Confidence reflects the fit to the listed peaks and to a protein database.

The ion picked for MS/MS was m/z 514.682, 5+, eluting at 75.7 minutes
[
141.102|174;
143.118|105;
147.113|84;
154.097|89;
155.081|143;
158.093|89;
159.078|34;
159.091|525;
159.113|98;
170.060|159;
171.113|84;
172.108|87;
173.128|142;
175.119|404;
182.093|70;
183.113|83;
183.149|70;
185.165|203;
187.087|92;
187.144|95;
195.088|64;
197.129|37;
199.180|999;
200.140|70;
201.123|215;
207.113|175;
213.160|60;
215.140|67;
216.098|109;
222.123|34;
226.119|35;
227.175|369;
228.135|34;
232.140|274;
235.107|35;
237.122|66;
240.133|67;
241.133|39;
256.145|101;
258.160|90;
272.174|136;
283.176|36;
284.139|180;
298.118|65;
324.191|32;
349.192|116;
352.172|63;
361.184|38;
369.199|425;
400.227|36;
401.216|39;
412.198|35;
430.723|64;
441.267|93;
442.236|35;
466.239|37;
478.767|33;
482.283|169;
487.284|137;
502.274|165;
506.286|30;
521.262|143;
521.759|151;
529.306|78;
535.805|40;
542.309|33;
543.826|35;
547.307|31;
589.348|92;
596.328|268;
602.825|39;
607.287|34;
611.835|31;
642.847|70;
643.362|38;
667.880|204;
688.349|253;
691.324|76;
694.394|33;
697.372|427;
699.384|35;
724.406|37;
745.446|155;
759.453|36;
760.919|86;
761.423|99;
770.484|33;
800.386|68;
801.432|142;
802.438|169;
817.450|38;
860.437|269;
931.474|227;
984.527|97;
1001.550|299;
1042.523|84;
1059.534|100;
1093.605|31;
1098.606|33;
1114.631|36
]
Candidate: IIGGQKAKLGNFPWQAYTNIHGR - 0.90
Chemical formula: C118H181N35O30; Calculated mass: 2568.3714 Da; Share of listed intensity explained: 51%; Cleavages seen: 10 of 22; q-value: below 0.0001; Source protein: Complement C1r subcomponent (C1R, F6Z5L1); Residues: 465-487; Observed mass: 2568.374 Da
Peak assignments:
m/z 199.180: a2
m/z 159.091: imm W
m/z 697.372: y6
m/z 369.199: y3
m/z 175.119: y1
m/z 227.175: b2
m/z 232.140: y2
m/z 860.437: y7
m/z 596.328: y5
m/z 931.474: y8
m/z 284.139: int PW
m/z 207.113: int AY-CO
m/z 482.283: y4
m/z 521.759: y9-NH3(2+)
m/z 521.262: y9-H2O(2+)
m/z 349.192: y6(2+)
m/z 216.098: int TN
m/z 143.118: int IG-CO
m/z 256.145: int PW-CO
m/z 1059.534: y9
m/z 158.093: y1-NH3
m/z 171.113: int IG
m/z 200.140: int KA
m/z 430.723: y7(2+)
m/z 195.088: int HG
m/z 352.172: y3-NH3
m/z 466.239: y8(2+)
m/z 412.198: int PWQ
m/z 235.107: int AY
m/z 228.135: int NI

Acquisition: Origin (species): Equus caballus. Protease for the digest: trypsin. Precursor fragmentation: HCD.